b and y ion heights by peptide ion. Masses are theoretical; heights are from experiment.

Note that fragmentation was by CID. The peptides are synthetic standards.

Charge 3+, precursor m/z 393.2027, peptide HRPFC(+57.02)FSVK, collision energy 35
(147.11 33) y1
(167.11 1) y3^2
(196.11 1) b3^2
(240.64 1) y4^2
(246.18 4) y2
(269.65 5) b4^2
(294.17 23) b2
(320.66 2) y5^2
(333.21 5) y3
(349.66 24) b5^2
(423.20 38) b6^2
(442.72 20) y7^2
(466.71 100) b7^2
(480.28 15) y4
(516.25 44) b8^2
(520.77 39) y8^2
(538.29 5) b4
(640.31 8) y5
(698.32 3) b5
(787.38 2) y6
(845.39 4) b6
(884.43 3) y7
(932.42 7) b7

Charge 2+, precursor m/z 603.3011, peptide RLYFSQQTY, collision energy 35
(182.08 6) y1
(270.19 2) b2
(283.13 19) y2
(334.18 1) b5^2
(398.21 1) b6^2
(411.19 8) y3
(433.26 10) b3
(462.24 5) b7^2
(512.76 100) b8^2
(539.25 2) y4
(580.32 16) b4
(626.28 8) y5
(667.36 6) b5
(773.35 8) y6
(795.41 17) b6
(923.47 30) b7
(936.41 3) y7
(1024.52 23) b8

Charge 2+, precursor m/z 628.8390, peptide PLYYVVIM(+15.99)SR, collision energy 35
(211.14 23) b2
(262.15 8) y2
(311.17 1) y5^2
(360.71 1) y6^2
(374.21 39) b3
(409.19 29) y3
(442.24 2) y7^2
(522.27 55) y4
(523.77 6) y8^2
(537.27 49) b4
(580.31 1) y9^2
(621.34 78) y5
(636.34 20) b5
(720.41 72) y6
(735.41 41) b6
(848.49 18) b7
(883.47 74) y7
(995.53 10) b8
(1046.53 100) y8
(1082.56 3) b9
(1159.62 6) y9

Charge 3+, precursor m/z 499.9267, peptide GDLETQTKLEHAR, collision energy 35
(173.06 6) b2
(175.12 3) y1
(192.11 1) y3^2
(246.16 2) y2
(256.63 1) y4^2
(286.14 8) b3
(313.17 4) y5^2
(377.22 5) y6^2
(383.21 9) y3
(415.18 9) b4
(427.75 13) y7^2
(491.78 21) y8^2
(493.76 50) b9^2
(512.26 8) y4
(516.23 2) b5
(542.30 100) y9^2
(558.28 1) b10^2
(606.82 99) y10^2
(625.34 11) y5
(626.81 5) b11^2
(644.29 1) b6
(663.36 57) y11^2
(720.88 1) y12^2
(745.34 1) b7
(753.44 1) y6
(854.48 2) y7
(873.43 2) b8
(986.52 1) b9

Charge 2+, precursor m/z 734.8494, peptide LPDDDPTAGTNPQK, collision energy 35
(211.14 1) b2
(275.17 1) y2
(326.17 2) b3
(372.22 10) y3
(441.20 9) b4
(457.24 2) y9^2
(486.27 5) y4
(514.75 1) y10^2
(556.22 56) b5
(587.31 2) y5
(629.78 1) y12^2
(644.34 19) y6
(653.28 1) b6
(678.31 77) y13^2
(715.37 7) y7
(754.33 3) b7
(816.42 4) y8
(825.36 7) b8
(882.38 1) b9
(913.47 100) y9
(983.43 2) b10
(1028.50 16) y10
(1097.47 11) b11
(1143.53 7) y11
(1194.53 1) b12
(1258.55 12) y12
(1322.59 3) b13
(1355.61 1) y13

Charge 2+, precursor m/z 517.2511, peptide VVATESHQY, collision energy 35
(182.08 1) y1
(199.14 31) b2
(267.62 1) y4^2
(270.18 7) b3
(310.14 2) y2
(362.68 1) b7^2
(371.23 4) b4
(418.18 4) y7^2
(426.71 2) b8^2
(447.20 3) y3
(467.72 3) y8^2
(500.27 9) b5
(534.23 15) y4
(587.30 1) b6
(663.27 10) y5
(724.36 2) b7
(764.32 21) y6
(835.36 100) y7
(852.42 4) b8
(934.43 3) y8

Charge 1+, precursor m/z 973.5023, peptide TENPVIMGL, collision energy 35
(320.16 1) y3
(345.14 4) b3
(433.25 2) y4
(442.19 1) b4
(532.32 1) y5
(541.26 17) b5
(629.37 44) y6
(654.35 83) b6
(743.41 17) y7
(785.39 100) b7
(842.41 43) b8
(872.45 1) y8

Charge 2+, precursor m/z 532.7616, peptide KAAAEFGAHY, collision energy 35
(182.08 13) y1
(200.14 5) b2
(236.13 1) b5^2
(271.18 3) b3
(319.14 20) y2
(338.18 1) b7^2
(342.21 6) b4
(362.16 1) y6^2
(390.18 3) y3
(442.22 100) b9^2
(447.20 14) y4
(468.71 2) y9^2
(471.26 11) b5
(594.27 30) y5
(618.32 8) b6
(675.35 5) b7
(723.31 15) y6
(746.38 61) b8
(794.35 18) y7
(865.38 51) y8
(883.44 9) b9
(936.42 65) y9

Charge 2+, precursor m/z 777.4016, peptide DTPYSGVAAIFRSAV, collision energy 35
(276.16 2) y3
(314.13 1) b3
(382.23 1) y7^2
(432.26 10) y4
(477.20 2) b4
(564.23 2) b5
(579.32 36) y5
(621.25 1) b6
(639.83 9) b12^2
(669.36 100) y13^2
(683.34 6) b13^2
(692.41 19) y6
(718.86 72) b14^2
(719.89 15) y14^2
(720.32 15) b7
(763.45 13) y7
(791.36 5) b8
(834.48 23) y8
(862.39 13) b9
(933.55 3) y9
(975.48 21) b10
(990.57 9) y10
(1077.61 7) y11
(1122.55 9) b11
(1240.67 1) y12
(1278.65 10) b12
(1337.72 3) y13
(1365.68 3) b13
(1436.72 1) b14

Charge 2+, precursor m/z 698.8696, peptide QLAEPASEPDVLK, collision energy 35
(242.15 4) b2
(260.20 2) y2
(313.19 4) b3
(350.70 1) y6^2
(359.27 2) y3
(394.21 1) y7^2
(442.23 14) b4
(474.29 1) y4
(478.26 35) y9^2
(539.28 1) b5
(542.78 2) y10^2
(571.34 14) y5
(578.30 1) y11^2
(610.32 1) b6
(634.84 1) y12^2
(700.39 1) y6
(787.42 12) y7
(826.39 3) b8
(858.46 3) y8
(923.45 1) b9
(955.51 100) y9
(1038.47 1) b10
(1084.55 10) y10
(1137.54 2) b11
(1155.59 17) y11
(1250.63 2) b12
(1268.67 1) y12

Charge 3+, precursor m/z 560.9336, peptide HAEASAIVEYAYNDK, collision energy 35
(205.10 1) b4^2
(209.10 1) b2
(262.14 7) y2
(270.13 1) y4^2
(284.13 2) b6^2
(305.65 1) y5^2
(338.15 1) b3
(340.67 29) b7^2
(376.18 34) y3
(387.18 19) y6^2
(390.21 95) b8^2
(409.18 3) b4
(451.70 15) y7^2
(454.73 68) b9^2
(496.22 4) b5
(501.23 31) y8^2
(536.26 79) b10^2
(539.25 100) y4
(567.25 20) b6
(571.78 41) b11^2
(593.29 3) y10^2
(610.28 62) y5
(653.31 47) b12^2
(672.33 1) y12^2
(680.34 90) b7
(710.33 10) b13^2
(736.85 2) y13^2
(767.84 7) b14^2
(772.37 2) y14^2
(773.35 81) y6
(779.40 28) b8
(902.39 47) y7
(908.45 44) b9
(1001.46 11) y8
(1071.51 2) b10
(1114.54 1) y9
(1142.55 3) b11

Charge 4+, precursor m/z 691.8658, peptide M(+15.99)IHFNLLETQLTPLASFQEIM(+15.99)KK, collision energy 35
(199.60 1) b3^2
(222.13 1) y5^3
(261.13 3) b2
(268.17 1) y4^2
(275.21 1) y2
(313.84 1) y7^3
(330.15 2) b5^2
(342.85 2) y8^3
(386.69 6) b6^2
(398.19 3) b3
(404.22 1) y10^3
(422.24 5) y3
(443.24 13) b7^2
(470.25 2) y7^2
(470.26 2) y12^3
(507.76 12) b8^2
(507.95 12) y13^3
(513.77 4) y8^2
(535.33 5) y4
(545.25 6) b4
(549.29 18) y9^2
(550.64 8) y14^3
(584.32 26) y15^3
(622.31 38) b10^2
(627.33 15) y16^3
(654.36 48) y11^2
(659.30 22) b5
(664.37 29) y5
(665.03 44) y17^3
(678.85 87) b11^2
(702.72 4) y18^3
(704.88 67) y12^2
(729.38 12) b12^2
(740.74 4) y19^3
(761.42 100) y13^2
(772.38 29) b6
(777.90 5) b13^2
(789.76 9) y20^3
(792.43 5) y6
(825.45 37) y14^2
(834.44 6) b14^2
(835.45 5) y21^3
(873.45 7) b22^3
(875.97 26) y15^2
(885.47 27) b7
(913.48 4) b16^2
(939.50 6) y7
(940.50 41) y16^2
(1014.51 15) b8
(1026.53 2) y8
(1053.58 1) y18^2
(1097.57 2) y9
(1110.60 1) y19^2
(1115.56 2) b9
(1115.56 2) b19^2
(1172.11 1) b20^2
(1210.65 1) y10
(1243.61 1) b10
(1245.62 1) b21^2
(1252.66 1) y21^2
(1307.70 1) y11
(1309.21 1) y22^2
(1309.67 1) b22^2

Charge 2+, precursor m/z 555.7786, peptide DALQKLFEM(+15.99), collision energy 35
(166.05 6) y1
(187.07 12) b2
(295.10 26) y2
(300.16 33) b3
(335.20 1) b6^2
(342.18 1) y5^2
(406.20 5) y6^2
(428.21 21) b4
(442.16 31) y3
(462.75 100) y7^2
(498.27 3) y8^2
(555.25 1) y4
(556.31 1) b5
(669.39 29) b6
(683.34 63) y5
(811.40 79) y6
(816.46 52) b7
(924.49 11) y7
(945.50 31) b8
(995.52 1) y8